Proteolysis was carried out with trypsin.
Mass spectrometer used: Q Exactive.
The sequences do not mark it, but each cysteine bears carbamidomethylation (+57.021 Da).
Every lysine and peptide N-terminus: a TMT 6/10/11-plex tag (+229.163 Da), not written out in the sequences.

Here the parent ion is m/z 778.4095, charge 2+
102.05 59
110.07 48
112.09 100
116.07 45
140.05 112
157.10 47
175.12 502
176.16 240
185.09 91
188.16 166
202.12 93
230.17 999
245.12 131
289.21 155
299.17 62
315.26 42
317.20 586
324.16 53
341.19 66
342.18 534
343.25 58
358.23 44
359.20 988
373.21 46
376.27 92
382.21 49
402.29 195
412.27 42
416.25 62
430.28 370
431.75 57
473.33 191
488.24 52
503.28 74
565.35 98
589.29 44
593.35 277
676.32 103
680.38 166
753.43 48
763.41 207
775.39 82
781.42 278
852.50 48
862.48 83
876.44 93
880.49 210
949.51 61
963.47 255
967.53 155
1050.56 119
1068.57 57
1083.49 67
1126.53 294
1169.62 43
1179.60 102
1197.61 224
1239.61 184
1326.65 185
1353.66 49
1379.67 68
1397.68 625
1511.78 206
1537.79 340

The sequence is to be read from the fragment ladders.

Converting the precursor at m/z 778.4095 (2+) to neutral mass gives 1554.804 Da.

y ladder, starting at 19.018 for water plus a proton, read from the C-terminus:
y1 175.12: +156.10 = R
y3 359.20: +184.08 = perhaps P + S (order unknown)
y4 488.24: +129.04 = tentatively E
y5 589.29: +101.05 = T
y6 676.32: +87.03 = S
y7 775.39: +99.07 = V
y8 876.44: +101.05 = T
y9 963.47: +87.03 = S
y10 1126.53: +163.06 = Y
y11 1239.61: +113.08 = L/I
Spacing between the final y ion and MH+: 316.20 = S with the terminal +229.16

Take a proton (1.007) as the start and read the b series from the N-terminus:
b1 317.20: +316.19 = S with the terminal +229.16
b2 430.28: +113.08 = L/I
b3 593.35: +163.07 = Y
b4 680.38: +87.03 = S
b5 781.42: +101.04 = T
b6 880.49: +99.07 = V
b7 967.53: +87.04 = S
b8 1068.57: +101.04 = T
b9 1197.61: +129.04 = tentatively E
The last b ion falls 340.19 short of MH+ minus water, which corresponds to an unassigned stretch

From these steps alone: SLYSTVST(129.04 Da)(184.08 Da)R. L = Leu or Ile.

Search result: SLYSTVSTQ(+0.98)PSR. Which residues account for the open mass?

129.04 = Q(+0.98) (calculated 129.043)
184.08 = PS (calculated 184.085)
Total: 1554.809 Da calculated, 1554.804 Da from the precursor.

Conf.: near certain, 99%
Fragment ions:
- y1, 175.12
- y3, 359.20
- y4, 488.24
- y5, 589.29
- y6, 676.32
- y7, 775.39
- y8, 876.44
- y9, 963.47
- y10, 1126.53
- y11, 1239.61
- b1, 317.20
- b2, 430.28
- b3, 593.35
- b4, 680.38
- b5, 781.42
- b6, 880.49
- b7, 967.53
- b8, 1068.57
- b9, 1197.61
- y2-NH3, 245.12
- y3-H2O, 341.19
- y3-NH3, 342.18
- b2-H2O, 412.27
- b5-H2O, 763.41
- b6-H2O, 862.48
- b7-H2O, 949.51
- b8-H2O, 1050.56
- b9-H2O, 1179.60
- a1, 289.21
- a2, 402.29
- a3, 565.35
- a5, 753.43
- a6, 852.50
- a9, 1169.62
- int(PS-CO), 157.10
- int(PS), 185.09
- imm R-NH3, 112.09
- whole tag, 230.17